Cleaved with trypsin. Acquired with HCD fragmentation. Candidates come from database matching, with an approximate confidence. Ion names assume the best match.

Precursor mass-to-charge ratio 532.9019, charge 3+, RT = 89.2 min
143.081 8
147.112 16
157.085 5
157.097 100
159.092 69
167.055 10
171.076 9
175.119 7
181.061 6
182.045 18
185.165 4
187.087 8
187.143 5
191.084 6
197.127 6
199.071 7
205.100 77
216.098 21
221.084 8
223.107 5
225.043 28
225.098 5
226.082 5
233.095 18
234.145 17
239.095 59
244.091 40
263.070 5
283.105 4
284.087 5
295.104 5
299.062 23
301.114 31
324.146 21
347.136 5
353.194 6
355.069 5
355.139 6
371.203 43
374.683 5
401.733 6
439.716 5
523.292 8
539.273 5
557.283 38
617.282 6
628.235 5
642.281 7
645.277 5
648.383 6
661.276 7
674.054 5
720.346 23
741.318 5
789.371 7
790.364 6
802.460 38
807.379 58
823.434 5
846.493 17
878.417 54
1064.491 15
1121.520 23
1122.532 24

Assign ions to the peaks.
{"147.112": "y1", "159.092": "Imm-W", "205.100": "a2", "216.098": "internal NE-CO", "225.098": "internal HS", "226.082": "internal NE-H2O", "233.095": "b2", "234.145": "y2", "244.091": "internal NE", "283.105": "internal NEG-H2O", "301.114": "internal NEG", "324.146": "internal WH", "347.136": "b3", "353.194": "y3-H2O", "371.203": "y3", "439.716": "y7 2+", "539.273": "y4-H2O", "557.283": "y4", "720.346": "y5", "789.371": "y6-H2O", "807.379": "y6", "878.417": "y7", "1064.491": "y8", "1121.520": "y9", "1122.532": "y9 iso1"}

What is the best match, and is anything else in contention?
TMNEGWASYWHSK (prob. 99%)

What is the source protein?
SpoVR family protein (B9G79_17170, A0A1Z3NCL0, Bdellovibrio bacteriovorus), residues 268 to 280 (shared; other genes: 1).

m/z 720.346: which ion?
The peak at m/z 720.346 is the ion y5, which here means the last 5 residues (YWHSK), charge 1+.

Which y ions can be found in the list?
y1, y2, y3, y4, y5, y6, y7, y8 and y9.